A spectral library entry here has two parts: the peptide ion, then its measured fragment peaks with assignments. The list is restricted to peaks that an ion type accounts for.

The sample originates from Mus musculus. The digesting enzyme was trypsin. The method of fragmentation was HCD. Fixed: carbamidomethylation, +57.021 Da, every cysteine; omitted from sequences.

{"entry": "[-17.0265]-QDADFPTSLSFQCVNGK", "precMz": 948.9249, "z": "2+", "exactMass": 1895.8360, "peak_list": [[120.081, 79, "Imm-F"], [129.102, 9, "y1-H2O"], [147.113, 11, "y1"], [171.113, 17, "internal-PT-CO"], [187.071, 10, "internal-DA"], [199.108, 18, "internal-PT"], [204.134, 18, "y2"], [235.108, 7, "internal-SF"], [268.129, 23, "internal-PTS-H2O"], [270.108, 7, "a3"], [286.140, 9, "internal-PTS"], [298.104, 26, "b3"], [301.151, 7, "y3-NH3"], [318.177, 35, "y3"], [385.136, 9, "a4"], [413.130, 100, "b4"], [417.246, 12, "y4"], [532.204, 14, "a5"], [560.199, 25, "b5"], [577.276, 31, "y5"], [669.330, 28, "y12^2"], [688.309, 11, "y6-NH3"], [705.336, 17, "y6"], [852.404, 27, "y7"], [922.410, 8, "y8-NH3"], [939.436, 73, "y8"], [1052.520, 22, "y9"], [1139.552, 38, "y10"], [1222.587, 10, "y11-H2O"], [1240.601, 20, "y11"], [1319.643, 8, "y12-H2O"], [1320.630, 13, "y12-NH3"], [1337.653, 82, "y12"]]}
Probability correct: 99%

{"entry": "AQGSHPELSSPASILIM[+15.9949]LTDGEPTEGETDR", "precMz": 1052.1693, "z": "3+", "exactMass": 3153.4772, "peak_list": [[175.119, 27, "y1"], [261.127, 25, "internal-IM[+15.9949]"], [374.211, 17, "internal-LIM[+15.9949]"], [391.194, 17, "y3"], [577.259, 21, "y5"], [581.779, 14, "b12^2"], [616.288, 59, "b13-H2O^2"], [625.296, 25, "b13^2"], [672.831, 45, "b14-H2O^2"], [681.838, 15, "b14^2"], [729.372, 20, "b15-H2O^2"], [738.378, 34, "b15^2"], [904.401, 94, "y8"], [907.430, 14, "b9"], [976.450, 14, "b10-H2O"], [994.461, 22, "b10"], [1033.445, 17, "y9"], [1090.465, 56, "y10"], [1162.547, 15, "b12"], [1205.491, 65, "y11"], [1231.573, 28, "b13-H2O"], [1249.580, 18, "b13"], [1306.540, 100, "y12"], [1362.665, 18, "b14"], [1419.624, 27, "y13"], [1475.747, 26, "b15"], [1502.671, 13, "y14-CH4SO"], [1566.664, 19, "y14"], [1588.838, 14, "b16"], [1589.832, 24, "b16 isotope"]]}
Probability correct: 99%

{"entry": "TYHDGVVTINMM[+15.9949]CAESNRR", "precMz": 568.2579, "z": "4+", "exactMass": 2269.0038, "peak_list": [[110.071, 36, "Imm-H"], [136.075, 19, "Imm-Y"], [175.119, 19, "y1"], [237.123, 10, "a2"], [402.177, 13, "b3"], [409.183, 9, "internal-HDGV"], [446.705, 11, "y7^2"], [488.223, 15, "y8-CH4SO^2"], [520.224, 16, "y8^2"], [553.744, 29, "y9-CH4SO^2"], [574.225, 18, "b5"], [585.743, 20, "y9^2"], [610.766, 100, "y10-CH4SO^2"], [634.251, 11, "y10-NH3^2"], [642.765, 79, "y10^2"], [645.298, 21, "a6"], [655.282, 10, "b6-H2O"], [667.308, 37, "y11-CH4SO^2"], [673.293, 53, "b6"], [699.307, 26, "y11^2"], [717.831, 53, "y12-CH4SO^2"], [749.830, 30, "y12^2"], [772.361, 23, "b7"], [855.398, 30, "b8-H2O"], [873.410, 15, "b8"], [875.379, 8, "y7-NH3"]]}
Probability correct: 95%

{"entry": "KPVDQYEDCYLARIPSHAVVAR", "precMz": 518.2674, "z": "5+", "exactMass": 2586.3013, "peak_list": [[102.055, 19, "Imm-E"], [110.071, 25, "Imm-H"], [133.043, 11, "Imm-C(cam)"], [136.076, 100, "Imm-Y"], [175.119, 15, "y1"], [326.698, 13, "y6^2"], [440.250, 12, "b4"], [444.293, 14, "y4"], [515.330, 22, "y5"], [568.308, 28, "b5"], [576.638, 14, "y15^3"], [588.851, 24, "y11^2"], [645.393, 28, "y12^2"], [726.924, 31, "y13^2"], [731.373, 12, "b6"]]}
Probability correct: 99%